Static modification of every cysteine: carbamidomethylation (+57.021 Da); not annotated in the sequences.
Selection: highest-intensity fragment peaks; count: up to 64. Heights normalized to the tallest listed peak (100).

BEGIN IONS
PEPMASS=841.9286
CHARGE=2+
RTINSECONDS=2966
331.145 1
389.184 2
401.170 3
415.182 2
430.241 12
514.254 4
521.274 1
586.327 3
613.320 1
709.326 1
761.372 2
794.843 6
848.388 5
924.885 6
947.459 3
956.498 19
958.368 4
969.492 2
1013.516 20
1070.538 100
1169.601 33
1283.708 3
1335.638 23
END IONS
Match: DAVDLVGGPSWGVPTGR
Certainty: 0.90
Next best: n/a
Calculated monoisotopic mass: 1681.8424 Da
Share of listed intensity explained: 76%
Cleavages seen: 7 of 16
Annotated peaks:
401.170,b4
430.241,y4
514.254,b5
586.327,y6
613.320,b6
956.498,y9
1013.516,y10
1070.538,y11
1169.601,y12

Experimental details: Protease for the digest: trypsin. Spectra were acquired on Q Exactive.